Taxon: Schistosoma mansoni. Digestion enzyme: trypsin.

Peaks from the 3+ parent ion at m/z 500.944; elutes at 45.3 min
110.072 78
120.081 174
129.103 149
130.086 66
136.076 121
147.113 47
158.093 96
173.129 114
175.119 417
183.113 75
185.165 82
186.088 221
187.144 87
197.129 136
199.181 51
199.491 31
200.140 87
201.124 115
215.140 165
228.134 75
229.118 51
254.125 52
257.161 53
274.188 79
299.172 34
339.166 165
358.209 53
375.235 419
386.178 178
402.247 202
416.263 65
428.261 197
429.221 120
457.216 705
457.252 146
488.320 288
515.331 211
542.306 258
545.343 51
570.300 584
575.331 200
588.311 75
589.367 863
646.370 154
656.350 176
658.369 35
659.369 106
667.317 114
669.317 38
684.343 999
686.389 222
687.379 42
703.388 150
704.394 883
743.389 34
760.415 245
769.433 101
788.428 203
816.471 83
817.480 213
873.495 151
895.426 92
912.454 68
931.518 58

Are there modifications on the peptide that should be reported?
No, none to report.

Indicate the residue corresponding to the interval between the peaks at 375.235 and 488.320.
Peak-to-peak difference 113.085; matches leucine or isoleucine (L/I), residue mass 113.084.

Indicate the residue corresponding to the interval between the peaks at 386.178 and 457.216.
The two peaks differ by 71.038; this matches alanine (A), residue mass 71.037.

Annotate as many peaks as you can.
mz,ion
684.343,b6
704.394,y6
589.367,y5
457.216,b4
570.300,b5
375.235,y3
175.119,y1
488.320,y4
542.306,a5
686.389,y6-H2O
817.480,y7
386.178,b3
656.350,a6
215.140,internal TL
197.129,internal TL-H2O
429.221,a4
201.124,internal TV
173.129,internal TV-CO
667.317,b6-NH3
158.093,y1-NH3
895.426,b8-NH3
200.140,internal IN-CO
187.144,internal TL-CO
274.188,y2
228.134,internal IN
183.113,internal TV-H2O
912.454,b8
931.518,y8
257.161,y2-NH3
358.209,y3-NH3
254.125,b2-NH3
229.118,internal LD
299.172,internal AIN

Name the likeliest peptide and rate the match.
NRDAINLDTLTVR, very high